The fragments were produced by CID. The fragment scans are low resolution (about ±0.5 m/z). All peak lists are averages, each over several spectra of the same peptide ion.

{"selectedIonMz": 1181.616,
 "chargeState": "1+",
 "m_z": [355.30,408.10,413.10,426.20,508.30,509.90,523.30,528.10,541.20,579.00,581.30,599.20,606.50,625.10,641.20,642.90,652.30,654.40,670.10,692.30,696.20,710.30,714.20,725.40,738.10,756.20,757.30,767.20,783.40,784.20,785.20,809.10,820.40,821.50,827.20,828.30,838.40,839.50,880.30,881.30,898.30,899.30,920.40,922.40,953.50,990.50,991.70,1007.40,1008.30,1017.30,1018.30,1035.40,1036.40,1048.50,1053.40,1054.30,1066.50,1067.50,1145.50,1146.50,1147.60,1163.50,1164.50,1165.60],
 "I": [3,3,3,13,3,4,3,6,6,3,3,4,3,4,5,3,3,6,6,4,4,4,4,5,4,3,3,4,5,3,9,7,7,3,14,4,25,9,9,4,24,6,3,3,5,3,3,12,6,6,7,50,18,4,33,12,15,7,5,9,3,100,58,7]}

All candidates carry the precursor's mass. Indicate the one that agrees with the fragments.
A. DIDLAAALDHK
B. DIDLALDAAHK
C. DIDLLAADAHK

Answer B: DIDLALDAAHK.

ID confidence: very high
Peak annotations: y4 426.20, b8 827.20, b8+i 828.30, y8 838.40, y8+i 839.50, b9-H2O 880.30, b9-H2O+i 881.30, b9 898.30, b9+i 899.30, a10 1007.40, b10 1035.40, b10+i 1036.40, y10 1066.50, y10+i 1067.50, parent-H2O 1163.50